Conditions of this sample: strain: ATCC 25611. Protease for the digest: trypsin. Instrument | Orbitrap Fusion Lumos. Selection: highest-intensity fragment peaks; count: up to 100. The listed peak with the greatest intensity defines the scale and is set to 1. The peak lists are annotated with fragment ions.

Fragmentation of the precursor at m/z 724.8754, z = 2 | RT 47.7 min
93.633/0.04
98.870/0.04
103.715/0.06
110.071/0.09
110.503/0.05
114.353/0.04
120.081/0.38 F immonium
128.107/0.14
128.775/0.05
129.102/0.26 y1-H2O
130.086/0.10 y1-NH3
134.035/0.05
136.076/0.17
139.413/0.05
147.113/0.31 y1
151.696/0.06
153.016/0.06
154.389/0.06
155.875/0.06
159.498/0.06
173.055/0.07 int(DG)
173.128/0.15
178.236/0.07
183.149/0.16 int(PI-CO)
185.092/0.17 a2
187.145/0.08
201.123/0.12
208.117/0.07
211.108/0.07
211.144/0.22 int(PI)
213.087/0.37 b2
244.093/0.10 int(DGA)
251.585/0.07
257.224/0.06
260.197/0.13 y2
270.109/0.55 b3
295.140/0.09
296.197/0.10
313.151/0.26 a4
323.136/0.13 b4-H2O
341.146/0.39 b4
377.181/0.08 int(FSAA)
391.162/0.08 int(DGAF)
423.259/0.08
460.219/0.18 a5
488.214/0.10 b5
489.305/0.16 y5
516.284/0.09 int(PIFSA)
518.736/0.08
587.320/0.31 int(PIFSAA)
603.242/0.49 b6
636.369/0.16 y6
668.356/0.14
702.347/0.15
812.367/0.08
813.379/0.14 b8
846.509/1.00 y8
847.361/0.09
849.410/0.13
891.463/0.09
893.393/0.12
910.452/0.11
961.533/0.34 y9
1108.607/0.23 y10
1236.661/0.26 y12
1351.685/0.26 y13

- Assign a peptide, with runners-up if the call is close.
  PDGAFDPIFSAAIK
Conf.: firm, 99%

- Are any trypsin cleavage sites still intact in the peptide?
  Missed sites: 0.

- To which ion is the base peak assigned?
  Ion: y8. m/z: 846.509. Corresponds to the last 8 residues (PIFSAAIK), charge 1+.

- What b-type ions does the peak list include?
  b2, b3, b4, b5, b6 and b8.

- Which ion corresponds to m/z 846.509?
  Ion: y8. m/z: 846.509. Corresponds to the last 8 residues (PIFSAAIK), charge 1+.